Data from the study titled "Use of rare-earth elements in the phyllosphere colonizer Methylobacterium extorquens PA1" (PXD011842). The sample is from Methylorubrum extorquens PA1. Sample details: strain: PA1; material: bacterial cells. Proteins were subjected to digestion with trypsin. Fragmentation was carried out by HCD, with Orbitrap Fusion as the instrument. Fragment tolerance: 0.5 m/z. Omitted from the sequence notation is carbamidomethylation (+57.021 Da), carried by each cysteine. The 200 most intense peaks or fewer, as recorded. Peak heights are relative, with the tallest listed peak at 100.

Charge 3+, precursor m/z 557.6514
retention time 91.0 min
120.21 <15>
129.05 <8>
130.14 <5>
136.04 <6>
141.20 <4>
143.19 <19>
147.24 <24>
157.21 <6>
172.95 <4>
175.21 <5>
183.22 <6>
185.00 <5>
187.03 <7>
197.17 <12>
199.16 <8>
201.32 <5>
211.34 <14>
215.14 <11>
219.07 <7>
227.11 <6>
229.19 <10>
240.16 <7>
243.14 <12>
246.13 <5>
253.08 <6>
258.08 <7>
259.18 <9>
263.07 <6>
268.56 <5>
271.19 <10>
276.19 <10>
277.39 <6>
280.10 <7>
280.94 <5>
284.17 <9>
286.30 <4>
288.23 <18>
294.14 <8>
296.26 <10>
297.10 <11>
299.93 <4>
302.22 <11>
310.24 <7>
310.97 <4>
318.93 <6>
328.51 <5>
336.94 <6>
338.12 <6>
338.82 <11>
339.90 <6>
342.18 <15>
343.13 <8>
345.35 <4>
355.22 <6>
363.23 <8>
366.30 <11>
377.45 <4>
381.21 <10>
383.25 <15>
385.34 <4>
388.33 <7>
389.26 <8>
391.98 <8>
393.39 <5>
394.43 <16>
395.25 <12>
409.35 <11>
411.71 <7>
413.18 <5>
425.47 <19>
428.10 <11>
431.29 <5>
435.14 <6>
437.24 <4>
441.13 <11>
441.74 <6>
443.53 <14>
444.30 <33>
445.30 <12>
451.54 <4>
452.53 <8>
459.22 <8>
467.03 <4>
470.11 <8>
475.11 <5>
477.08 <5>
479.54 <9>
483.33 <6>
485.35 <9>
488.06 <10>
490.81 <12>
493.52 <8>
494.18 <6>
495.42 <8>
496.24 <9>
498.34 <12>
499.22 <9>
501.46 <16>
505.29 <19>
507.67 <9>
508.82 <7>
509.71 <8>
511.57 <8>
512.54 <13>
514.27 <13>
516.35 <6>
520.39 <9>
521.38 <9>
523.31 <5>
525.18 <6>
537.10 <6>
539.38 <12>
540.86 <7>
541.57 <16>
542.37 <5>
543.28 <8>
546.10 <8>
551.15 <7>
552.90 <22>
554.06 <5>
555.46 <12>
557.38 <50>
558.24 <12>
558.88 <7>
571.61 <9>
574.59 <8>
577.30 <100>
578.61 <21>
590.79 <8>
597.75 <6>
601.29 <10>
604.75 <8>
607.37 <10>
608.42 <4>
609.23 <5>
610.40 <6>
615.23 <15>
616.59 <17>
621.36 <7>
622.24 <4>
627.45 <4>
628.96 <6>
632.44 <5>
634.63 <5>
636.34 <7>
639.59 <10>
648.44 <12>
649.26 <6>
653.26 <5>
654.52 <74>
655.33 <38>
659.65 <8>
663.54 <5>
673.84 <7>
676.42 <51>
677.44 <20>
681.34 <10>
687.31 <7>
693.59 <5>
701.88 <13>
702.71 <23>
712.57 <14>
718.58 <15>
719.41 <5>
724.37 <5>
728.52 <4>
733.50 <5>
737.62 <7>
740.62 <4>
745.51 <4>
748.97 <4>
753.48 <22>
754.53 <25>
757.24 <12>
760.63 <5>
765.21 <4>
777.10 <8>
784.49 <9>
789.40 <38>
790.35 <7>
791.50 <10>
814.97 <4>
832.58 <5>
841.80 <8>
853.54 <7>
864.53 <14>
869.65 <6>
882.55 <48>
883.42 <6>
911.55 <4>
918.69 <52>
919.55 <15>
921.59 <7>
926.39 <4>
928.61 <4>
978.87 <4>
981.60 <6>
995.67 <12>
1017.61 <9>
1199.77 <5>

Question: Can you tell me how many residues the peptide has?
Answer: 15 amino acid residues.

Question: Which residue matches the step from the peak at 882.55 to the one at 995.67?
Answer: The residue mass of leucine or isoleucine (L/I) is 113.08, which matches the gap of 113.12.

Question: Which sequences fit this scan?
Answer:
* KTDVPLVELVGMLEK	99%

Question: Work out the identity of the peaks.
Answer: 147.24 (y1); 271.19 (b5^2); 276.19 (y2); 345.35 (b3); 389.26 (y3); 444.30 (b4); 445.30 (b4+i); 498.34 (b9^2); 520.39 (y4); 577.30 (y5); 654.52 (b6); 655.33 (b6+i); 676.42 (y6); 677.44 (y6+i); 753.48 (b7); 789.40 (y7); 790.35 (y7+i); 882.55 (b8); 883.42 (b8+i); 918.69 (y8); 919.55 (y8+i); 995.67 (b9); 1017.61 (y9)